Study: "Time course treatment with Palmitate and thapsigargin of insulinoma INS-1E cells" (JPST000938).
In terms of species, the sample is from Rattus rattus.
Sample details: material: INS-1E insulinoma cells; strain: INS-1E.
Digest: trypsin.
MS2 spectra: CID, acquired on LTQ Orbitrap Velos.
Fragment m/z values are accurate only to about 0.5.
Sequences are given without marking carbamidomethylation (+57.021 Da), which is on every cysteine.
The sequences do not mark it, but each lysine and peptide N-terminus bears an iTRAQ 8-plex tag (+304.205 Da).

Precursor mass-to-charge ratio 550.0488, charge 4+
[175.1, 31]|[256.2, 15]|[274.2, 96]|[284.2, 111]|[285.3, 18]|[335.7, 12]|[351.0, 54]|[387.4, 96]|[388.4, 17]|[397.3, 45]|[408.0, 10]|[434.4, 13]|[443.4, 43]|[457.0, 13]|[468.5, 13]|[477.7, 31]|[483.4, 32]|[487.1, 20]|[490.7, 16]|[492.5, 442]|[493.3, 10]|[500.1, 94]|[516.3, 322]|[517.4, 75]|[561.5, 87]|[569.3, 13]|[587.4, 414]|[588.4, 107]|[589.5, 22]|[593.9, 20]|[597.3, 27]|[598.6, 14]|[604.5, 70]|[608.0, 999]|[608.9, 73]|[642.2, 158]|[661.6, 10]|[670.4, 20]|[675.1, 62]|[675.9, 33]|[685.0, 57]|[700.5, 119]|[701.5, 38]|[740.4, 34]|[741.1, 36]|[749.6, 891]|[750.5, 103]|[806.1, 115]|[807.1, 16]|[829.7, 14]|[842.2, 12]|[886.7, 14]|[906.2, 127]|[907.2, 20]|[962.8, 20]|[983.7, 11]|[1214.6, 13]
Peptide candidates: {"GSDHLASLEPGELAELVR": "near certain, 99%"}
Mods: only the fixed ones; Elemental formula: C88[13C]7H157N26[15N]O32; Theoretical neutral mass: 2196.1693 Da; Mass error: -1.5 ppm; Matched intensity: 76%; Bond coverage: 10 of 17; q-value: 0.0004; Order not fixed by the main ion series: G1-A6, L8-E9, P10-G11
Peak assignments: 175.1 is y1+, 274.2 is y2+, 387.4 is y3+, 516.3 is y4+, 587.4 is y5+, 700.5 is y6+, 492.5 is y9++, 443.4 is b6++, 487.1 is b7++, 1214.6 is b9+, 608.0 is b9++, 685.0 is b11++, 749.6 is b12++, 806.1 is b13++, 906.2 is b15++, 483.4 is y9-H2O++, 604.5 is y11-H2O++, 388.4 is y3+ M+1, 517.4 is y4+ M+1, 588.4 is y5+ M+1